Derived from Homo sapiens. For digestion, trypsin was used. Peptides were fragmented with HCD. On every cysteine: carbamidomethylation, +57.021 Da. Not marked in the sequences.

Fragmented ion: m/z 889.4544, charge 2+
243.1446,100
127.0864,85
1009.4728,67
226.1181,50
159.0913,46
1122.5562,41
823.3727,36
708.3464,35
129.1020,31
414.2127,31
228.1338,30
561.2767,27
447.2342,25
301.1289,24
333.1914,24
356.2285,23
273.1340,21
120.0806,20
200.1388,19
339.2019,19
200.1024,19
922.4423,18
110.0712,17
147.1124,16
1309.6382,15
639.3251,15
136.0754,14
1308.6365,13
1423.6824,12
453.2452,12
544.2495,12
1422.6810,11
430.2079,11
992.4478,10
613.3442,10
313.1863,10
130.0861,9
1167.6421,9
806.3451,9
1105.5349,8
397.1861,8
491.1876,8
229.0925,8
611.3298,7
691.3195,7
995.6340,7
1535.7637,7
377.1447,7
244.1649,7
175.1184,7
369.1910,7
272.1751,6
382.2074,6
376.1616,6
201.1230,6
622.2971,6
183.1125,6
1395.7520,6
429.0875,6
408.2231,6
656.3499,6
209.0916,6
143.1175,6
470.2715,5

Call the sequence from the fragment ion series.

The 2+ precursor ion, m/z 889.4544, has neutral mass 1776.894 Da.

The y series goes from the C-terminus, and its starting value is water plus a proton (19.018):
y1 147.1124: +128.0946 = K
y2 333.1914: +186.0790 = W
y3 447.2342: +114.0428 = N
y4 561.2767: +114.0425 = N
y5 708.3464: +147.0697 = F
y6 823.3727: +115.0263 = D
y7 922.4423: +99.0696 = V
y8 1009.4728: +87.0305 = S
y9 1122.5562: +113.0834 = L/I
y10 1308.6365: +186.0803 = W
y11 1422.6810: +114.0445 = N
y12 1535.7637: +113.0827 = L/I
The whole peptide (MH+) lies 242.14 above the last y ion, matching a gap that may be E + L/I, or K + N (this step gives no order)

b series (read from the N-terminus; start 1.007, a proton):
b2 243.1446: +242.1373 = a gap that may be E + L/I, or K + N (this step gives no order)
b3 356.2285: +113.0839 = L/I
b4 470.2715: +114.0430 = N
b5 656.3499: +186.0784 = W

Putting the steps together: (242.1373 Da)LNWLSVDFNNWK. This is not a full sequence. Each L may be isoleucine.

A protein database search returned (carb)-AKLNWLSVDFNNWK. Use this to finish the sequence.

242.1373: (carb)-AK, 242.138 by calculation
The peptide's calculated mass is 1776.895 Da.

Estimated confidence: confident, 98%
Peak identities: 120.0806 immonium F | 129.1020 y1-H2O | 130.0861 y1-NH3 | 147.1124 y1 | 159.0913 immonium W | 183.1125 internal LS-H2O | 200.1388 internal LN-CO | 201.1230 internal LS | 226.1181 b2-NH3 | 228.1338 internal LN | 229.0925 internal NN | 243.1446 b2 | 273.1340 internal NW-CO | 301.1289 internal NW | 333.1914 y2 | 339.2019 b3-NH3 | 356.2285 b3 | 376.1616 internal FNN | 377.1447 internal DFN | 414.2127 internal LNW | 430.2079 y3-NH3 | 447.2342 y3 | 453.2452 b4-NH3 | 470.2715 b4 | 491.1876 internal DFNN | 544.2495 y4-NH3 | 561.2767 y4 | 639.3251 b5-NH3 | 656.3499 b5 | 691.3195 y5-NH3 | 708.3464 y5 | 806.3451 y6-NH3 | 823.3727 y6 | 922.4423 y7 | 992.4478 y8-NH3 | 1009.4728 y8 | 1105.5349 y9-NH3 | 1122.5562 y9 | 1308.6365 y10 | 1309.6382 y10 isotope | 1422.6810 y11 | 1423.6824 y11 isotope | 1535.7637 y12